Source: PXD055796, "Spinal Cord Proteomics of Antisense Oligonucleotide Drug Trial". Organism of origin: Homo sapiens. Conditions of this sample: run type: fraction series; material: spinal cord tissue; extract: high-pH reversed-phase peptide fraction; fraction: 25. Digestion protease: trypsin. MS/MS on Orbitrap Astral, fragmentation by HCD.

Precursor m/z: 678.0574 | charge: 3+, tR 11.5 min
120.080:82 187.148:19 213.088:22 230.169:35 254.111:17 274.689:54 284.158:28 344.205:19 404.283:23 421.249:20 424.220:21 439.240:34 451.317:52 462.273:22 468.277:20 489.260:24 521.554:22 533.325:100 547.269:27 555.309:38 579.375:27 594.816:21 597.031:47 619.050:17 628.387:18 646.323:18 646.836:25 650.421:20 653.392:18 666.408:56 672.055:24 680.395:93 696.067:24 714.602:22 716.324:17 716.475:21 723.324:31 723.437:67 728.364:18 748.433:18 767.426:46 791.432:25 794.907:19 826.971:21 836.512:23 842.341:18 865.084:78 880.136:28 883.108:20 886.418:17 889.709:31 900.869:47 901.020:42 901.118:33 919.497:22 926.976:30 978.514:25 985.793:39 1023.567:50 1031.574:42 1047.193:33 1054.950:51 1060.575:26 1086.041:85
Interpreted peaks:
451.317	y1 +K(tmtpro)
579.375	y2 +Q
666.408	y3 +S
723.437	y4 +G
836.512	y5 +L
462.273	y6(2+) +S
533.325	b2 +(tmtpro)-N(deam)L
680.395	b3 +F
767.426	b4 +S
978.514	b6-18
672.055	precursor-18(3+)
120.080	immonium F
Interpretation: (tmtpro)-N(deam)LFSQTLSLGSQK(tmtpro)
Estimated confidence: high, 95%
Chemical formula: C78[13C]14H152N18[15N]4O28; Theoretical neutral mass: 2031.1498 Da; Mass error: +0.3 ppm; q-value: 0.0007; Protein match: NAD-dependent protein deacetylase sirtuin-2 (SIRT2, Q8IXJ6); Protein's organism: Homo sapiens; Neutral mass: 2031.150 Da